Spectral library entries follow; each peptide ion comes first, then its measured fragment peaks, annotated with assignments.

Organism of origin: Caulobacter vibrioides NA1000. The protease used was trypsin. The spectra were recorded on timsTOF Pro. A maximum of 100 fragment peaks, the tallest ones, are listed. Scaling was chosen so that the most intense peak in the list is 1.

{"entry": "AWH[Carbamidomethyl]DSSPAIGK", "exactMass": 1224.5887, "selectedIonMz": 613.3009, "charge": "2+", "ms2": [[284.130, 0.01], [284.148, 0.01], [292.169, 0.02], [299.208, 0.02, "y3-18"], [317.214, 0.04, "y3"], [332.159, 0.02], [353.215, 0.02], [409.160, 0.02], [418.213, 0.01], [432.175, 0.02], [445.693, 0.02], [446.202, 0.02], [452.201, 0.04, "b3"], [454.164, 0.01], [455.235, 0.01], [462.718, 0.02], [476.236, 0.02, "y9-17(2+)"], [478.080, 0.02], [484.172, 0.02], [484.382, 0.01], [484.716, 0.02], [485.747, 0.05], [485.814, 0.03], [489.731, 0.03], [496.278, 0.01], [498.199, 0.01], [507.795, 0.02], [526.025, 0.01], [537.950, 0.02], [540.318, 0.01], [540.708, 0.01], [541.267, 0.02], [545.242, 0.01], [554.294, 0.03], [555.279, 0.02], [558.281, 0.04], [567.234, 0.07, "b4"], [570.237, 0.01], [572.349, 0.01, "y6"], [577.781, 0.10, "y10(2+)"], [582.569, 0.02], [583.743, 0.02], [595.779, 0.04], [600.268, 0.02], [604.274, 0.02], [604.757, 0.02], [605.260, 0.02], [606.253, 0.03], [606.304, 0.02], [615.328, 0.05], [624.276, 0.03], [624.914, 0.03], [638.249, 0.01], [638.357, 0.01], [654.262, 0.02, "b5"], [654.388, 0.02], [659.370, 0.02, "y7"], [660.374, 0.03], [671.266, 0.01], [673.335, 0.02], [679.347, 0.01], [685.208, 0.02], [705.274, 0.01], [717.217, 0.01], [723.272, 0.02], [723.291, 0.02, "b6-18"], [727.281, 0.02], [733.400, 0.01], [737.355, 0.01], [741.301, 0.10, "b6"], [756.383, 0.02, "y8-18"], [773.304, 0.02], [774.397, 0.05, "y8"], [776.376, 0.01], [820.336, 0.03, "b7-18"], [822.381, 0.03], [874.416, 0.01], [875.344, 0.02], [881.374, 0.02], [890.475, 0.01], [893.384, 0.01], [909.379, 0.13, "b8"], [909.404, 0.03], [911.421, 0.03], [968.476, 0.08, "y9"], [994.467, 0.02, "a9"], [1022.463, 0.12, "b9"], [1124.492, 0.01], [1225.528, 0.27], [1226.604, 1.00]]}
Confidence: 90%

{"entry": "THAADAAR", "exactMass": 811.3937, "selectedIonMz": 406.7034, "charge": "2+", "ms2": [[222.090, 0.04], [245.160, 0.13], [245.168, 0.08], [246.133, 0.06], [258.102, 0.15], [258.115, 0.04], [262.127, 0.02], [269.139, 0.04], [274.118, 0.09], [292.151, 0.04], [303.152, 0.04], [309.131, 0.05], [310.156, 0.04, "b3"], [317.184, 0.13], [317.198, 0.11, "y3"], [329.146, 0.08, "int(AADA)"], [342.181, 0.05], [345.219, 0.03], [369.218, 0.05], [370.131, 0.04], [370.164, 0.06], [372.187, 0.05], [375.116, 0.03], [380.682, 0.03], [382.191, 0.07], [385.221, 0.03], [389.741, 0.08], [395.170, 0.03, "int(HAAD)"], [398.160, 0.04], [400.175, 0.03], [402.208, 0.05], [403.241, 0.03], [414.263, 0.04], [417.269, 0.04], [432.218, 0.05, "y4"], [443.170, 0.05], [451.209, 0.07], [461.234, 0.06], [470.314, 0.04], [486.232, 0.03, "y5-17"], [487.294, 0.08], [496.220, 0.06, "b5"], [503.232, 0.04], [503.258, 0.36, "y5"], [504.259, 0.39], [531.236, 0.01], [533.275, 0.06], [549.314, 0.04], [557.264, 0.09, "y6-17"], [574.296, 1.00, "y6"], [575.478, 0.01], [576.272, 0.03], [585.251, 0.05], [585.335, 0.05], [599.309, 0.05], [615.338, 0.05], [615.357, 0.09], [635.187, 0.04], [639.288, 0.05], [643.430, 0.02], [658.353, 0.05], [659.255, 0.03], [711.349, 0.18, "y7"], [728.399, 0.04]]}
Confidence: 98%

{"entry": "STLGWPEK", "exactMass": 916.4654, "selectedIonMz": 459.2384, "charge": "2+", "ms2": [[227.103, 0.07, "int(PE)"], [229.130, 0.02], [233.164, 0.02], [244.110, 0.03, "int(GW)"], [262.192, 0.03], [273.187, 0.03], [278.153, 0.03], [280.148, 0.04, "y4(2+)"], [302.148, 0.03], [307.692, 0.02], [313.186, 0.02], [314.639, 0.03], [319.608, 0.03], [328.168, 0.02], [337.189, 0.04], [338.180, 0.02], [338.191, 0.05], [342.237, 0.02], [344.126, 0.02], [353.197, 0.03], [355.197, 0.02, "y3-18"], [355.609, 0.03], [356.202, 0.04], [358.191, 0.05], [358.703, 0.03], [359.186, 0.02], [361.200, 0.03], [373.207, 1.00, "y3"], [374.198, 0.05], [377.178, 0.02], [377.621, 0.04], [398.203, 0.03], [404.188, 0.04], [405.179, 0.04], [409.224, 0.03], [414.166, 0.02], [414.179, 0.04], [414.211, 0.03], [418.064, 0.03], [419.218, 0.03], [441.232, 0.03], [451.220, 0.02], [453.247, 0.04], [455.242, 0.03], [469.250, 0.05], [477.239, 0.02], [482.257, 0.04], [490.240, 0.03], [490.254, 0.04], [494.245, 0.02], [500.265, 0.03], [507.056, 0.02], [509.244, 0.02], [517.269, 0.03], [530.323, 0.03], [531.290, 0.03], [536.764, 0.04], [541.279, 0.03, "y4-18"], [542.250, 0.05], [545.272, 0.05, "b5"], [555.298, 0.03], [556.298, 0.03], [559.288, 0.22, "y4"], [583.282, 0.03], [584.294, 0.03], [590.353, 0.03], [593.299, 0.03], [593.339, 0.03], [594.319, 0.03], [594.806, 0.03], [599.298, 0.02], [600.308, 0.06], [602.344, 0.05], [604.367, 0.02], [616.310, 0.48, "y5"], [616.401, 0.03], [617.294, 0.03], [617.332, 0.03], [618.307, 0.04], [644.362, 0.05], [645.317, 0.03], [657.302, 0.10], [674.354, 0.03], [684.383, 0.02], [685.328, 0.03], [703.366, 0.03], [715.400, 0.03], [715.419, 0.04], [718.353, 0.04], [729.394, 0.77, "y6"], [730.370, 0.03], [753.349, 0.04], [757.197, 0.03], [757.408, 0.03], [786.313, 0.02], [790.399, 0.02], [804.378, 0.09], [804.431, 0.03], [818.423, 0.03], [840.421, 0.02]]}
Confidence: 95%

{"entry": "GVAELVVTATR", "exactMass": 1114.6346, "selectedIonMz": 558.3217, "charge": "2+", "ms2": [[201.083, 0.04], [215.141, 0.08], [227.102, 0.06], [289.162, 0.08], [300.153, 0.03, "int(VAE)"], [304.183, 0.04], [312.206, 0.05], [312.225, 0.06], [314.172, 0.17, "int(AEL)"], [319.112, 0.04], [326.169, 0.06], [329.187, 0.11, "y3-18"], [338.669, 0.05], [339.165, 0.08, "b4-18"], [340.000, 0.07], [347.204, 0.18, "y3"], [357.178, 0.08, "b4"], [380.241, 0.07, "y7(2+)"], [387.713, 0.05], [397.246, 0.06], [399.221, 0.06], [400.152, 0.06], [401.223, 0.04], [407.173, 0.04], [409.186, 0.04], [413.212, 0.04], [413.232, 0.04], [413.245, 0.04], [425.260, 0.06], [438.237, 0.03], [441.232, 0.04], [442.264, 0.27, "a5"], [448.235, 0.06], [448.252, 0.28, "y4"], [450.231, 0.04], [452.253, 0.04, "b5-18"], [452.287, 0.06], [455.755, 0.03], [469.717, 0.08], [470.255, 0.07, "b5"], [471.772, 0.04, "y9-17(2+)"], [476.222, 0.04], [476.775, 0.15], [488.201, 0.04], [503.738, 0.04], [505.912, 0.05], [506.297, 0.03], [512.300, 0.04], [532.319, 0.04], [539.320, 0.06], [542.339, 0.09], [547.319, 1.00, "y5"], [549.343, 0.04], [549.822, 0.04, "prec-17(2+)"], [550.784, 0.06], [551.327, 0.05, "b6-18"], [552.316, 0.04], [556.350, 0.05], [566.360, 0.04], [569.330, 0.11, "b6"], [585.366, 0.03], [588.255, 0.04], [602.368, 0.05], [603.360, 0.03], [631.383, 0.05], [646.360, 0.03], [646.388, 0.84, "y6"], [663.330, 0.04], [668.429, 0.05], [673.331, 0.04], [679.368, 0.05], [697.365, 0.06], [700.848, 0.06], [705.383, 0.04], [706.384, 0.05], [716.381, 0.04], [726.389, 0.06], [727.439, 0.04], [729.456, 0.13], [730.329, 0.03], [741.411, 0.04], [759.468, 0.65, "y7"], [759.490, 0.05], [761.391, 0.04], [765.432, 0.05], [771.368, 0.05], [797.489, 0.06], [802.393, 0.04], [808.437, 0.04], [809.451, 0.04], [834.400, 0.04], [888.426, 0.04], [888.518, 0.38, "y8"], [898.374, 0.04], [905.508, 0.04], [944.530, 0.05], [959.556, 0.57, "y9"], [970.529, 0.04], [1017.509, 0.03], [1097.602, 0.09]]}
Confidence: 99%

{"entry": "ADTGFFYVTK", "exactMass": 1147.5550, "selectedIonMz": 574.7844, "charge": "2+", "ms2": [[249.161, 0.04], [267.154, 0.05], [284.159, 0.04], [287.148, 0.03], [301.125, 0.06], [302.166, 0.10], [302.175, 0.10], [327.138, 0.06], [327.237, 0.06], [345.140, 0.04, "b4"], [355.185, 0.03], [356.194, 0.05], [369.182, 0.04], [392.163, 0.04], [398.251, 0.03], [403.167, 0.05], [403.221, 0.05], [410.183, 0.04], [413.190, 0.03], [416.265, 0.11], [418.267, 0.06], [428.253, 0.04], [429.168, 0.04], [444.701, 0.04], [446.168, 0.04], [446.199, 0.08], [457.269, 0.08], [458.114, 0.04], [467.260, 0.09], [470.266, 0.04], [472.745, 0.05, "y8-18(2+)"], [473.217, 0.06], [481.748, 0.11, "y8(2+)"], [482.202, 0.05], [486.275, 0.05], [503.291, 0.07], [504.229, 0.04], [508.266, 0.04], [510.294, 0.12, "y4"], [516.243, 0.04], [517.280, 0.06], [517.705, 0.05], [518.758, 0.05], [521.690, 0.06], [529.288, 0.06], [530.259, 0.23, "y9-18(2+)"], [543.262, 0.05], [546.327, 0.22], [550.283, 0.05], [556.328, 0.05], [559.230, 0.05], [565.309, 0.04], [565.773, 0.06, "prec-18(2+)"], [565.790, 0.05], [566.282, 0.09, "prec-17(2+)"], [569.303, 0.04], [583.346, 0.06], [586.309, 0.08], [587.234, 0.03], [605.349, 0.04], [608.173, 0.04], [622.265, 0.04], [628.784, 0.05], [630.214, 0.05], [641.289, 0.04], [645.387, 0.06], [646.413, 0.06], [648.395, 0.04], [657.361, 0.27, "y5"], [658.327, 0.04], [667.198, 0.03], [683.431, 0.04], [685.291, 0.04], [690.336, 0.09], [690.358, 0.04], [711.245, 0.04], [716.413, 0.06], [725.379, 0.03], [732.397, 0.04], [732.423, 1.00], [734.412, 0.09], [765.398, 0.04], [770.383, 0.04], [773.410, 0.06], [785.333, 0.06], [802.339, 0.05, "b7"], [804.434, 0.39, "y6"], [812.357, 0.05], [813.349, 0.07], [827.494, 0.04], [829.472, 0.04], [845.510, 0.93], [861.447, 0.35, "y7"], [862.484, 0.06], [926.432, 0.10], [937.409, 0.05], [946.507, 0.04], [958.599, 0.41], [962.502, 0.35, "y8"], [1046.625, 0.03]]}
Confidence: 99%